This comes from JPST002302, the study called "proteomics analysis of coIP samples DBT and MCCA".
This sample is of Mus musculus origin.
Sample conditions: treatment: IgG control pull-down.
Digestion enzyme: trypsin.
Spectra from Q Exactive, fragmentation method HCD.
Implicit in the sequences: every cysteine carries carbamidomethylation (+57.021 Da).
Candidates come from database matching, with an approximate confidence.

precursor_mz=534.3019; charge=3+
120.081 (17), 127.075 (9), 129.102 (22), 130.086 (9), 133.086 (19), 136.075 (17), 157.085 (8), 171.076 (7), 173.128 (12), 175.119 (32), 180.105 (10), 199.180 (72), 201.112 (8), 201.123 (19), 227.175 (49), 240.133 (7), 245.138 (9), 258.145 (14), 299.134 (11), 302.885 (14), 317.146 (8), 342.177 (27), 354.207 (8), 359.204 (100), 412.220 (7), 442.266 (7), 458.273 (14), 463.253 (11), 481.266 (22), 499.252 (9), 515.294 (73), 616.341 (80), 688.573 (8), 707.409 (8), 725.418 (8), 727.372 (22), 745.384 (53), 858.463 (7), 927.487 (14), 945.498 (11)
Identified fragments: 173.128 int IS-CO, 175.119 y1, 180.105 y3 2+, 199.180 a2, 201.123 int IS, 227.175 b2, 240.133 int ISG-H2O, 258.145 int ISG, 317.146 int SGAT, 342.177 y3-NH3, 359.204 y3, 458.273 y4, 515.294 y5, 616.341 y6, 725.418 b8-H2O, 727.372 y7-H2O, 745.384 y7, 858.463 y8, 927.487 y9-H2O, 945.498 y9
Best candidate: LLISGATSLETGVPSR
Confidence: 99%
Mods: none | Explained intensity: 73% | Observed mass: 1599.884 Da | Order not fixed by the main ion series: I3-T7, P14-S15